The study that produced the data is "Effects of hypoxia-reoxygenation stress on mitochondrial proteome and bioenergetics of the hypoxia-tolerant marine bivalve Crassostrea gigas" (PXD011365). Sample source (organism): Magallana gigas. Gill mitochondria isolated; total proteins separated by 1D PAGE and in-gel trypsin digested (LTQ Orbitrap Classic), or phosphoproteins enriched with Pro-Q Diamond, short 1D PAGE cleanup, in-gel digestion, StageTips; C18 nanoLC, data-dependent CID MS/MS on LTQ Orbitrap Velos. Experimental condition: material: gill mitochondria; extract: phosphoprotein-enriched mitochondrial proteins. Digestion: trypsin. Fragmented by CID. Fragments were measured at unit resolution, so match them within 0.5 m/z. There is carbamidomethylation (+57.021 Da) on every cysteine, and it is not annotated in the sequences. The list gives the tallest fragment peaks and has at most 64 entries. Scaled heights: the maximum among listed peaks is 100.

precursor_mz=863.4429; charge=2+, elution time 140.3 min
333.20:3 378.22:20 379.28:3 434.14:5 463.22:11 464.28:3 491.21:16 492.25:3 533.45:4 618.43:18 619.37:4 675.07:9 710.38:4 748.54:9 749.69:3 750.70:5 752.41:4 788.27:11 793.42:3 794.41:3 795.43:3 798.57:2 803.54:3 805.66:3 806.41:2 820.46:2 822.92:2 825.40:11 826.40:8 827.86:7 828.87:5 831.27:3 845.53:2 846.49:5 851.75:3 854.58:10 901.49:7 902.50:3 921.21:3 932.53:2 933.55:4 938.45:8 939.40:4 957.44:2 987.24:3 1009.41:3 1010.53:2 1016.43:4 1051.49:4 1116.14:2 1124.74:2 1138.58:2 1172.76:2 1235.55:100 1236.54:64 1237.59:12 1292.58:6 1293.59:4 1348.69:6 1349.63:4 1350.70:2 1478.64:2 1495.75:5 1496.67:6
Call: MVFLPEAIDYIGETK (confidence 99%)
Mods: none
Molecular formula: C80H124N16O24S
Monoisotopic mass: 1724.8695 Da
Mass error: +1.0 ppm
Intensity explained: 75%
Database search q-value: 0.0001
Order not fixed by the main ion series: M1-V2, Y10-I11, T14-K15
Ions assigned: 378.22 b3, 379.28 b3 M+1, 434.14 y4, 463.22 a4, 491.21 b4, 492.25 b4 M+1, 618.43 y11^2, 675.07 y12^2, 710.38 y6, 748.54 y13^2, 788.27 b7, 825.40 y7, 854.58 parent-H2O^2, 901.49 b8, 902.50 b8 M+1, 938.45 y8, 939.40 y8 M+1, 1009.41 y9, 1010.53 y9 M+1, 1016.43 b9, 1138.58 y10, 1235.55 y11, 1236.54 y11 M+1, 1292.58 b11, 1293.59 b11 M+1, 1348.69 y12, 1349.63 b12, 1350.70 b12 M+1, 1478.64 b13, 1495.75 y13, 1496.67 y13 M+1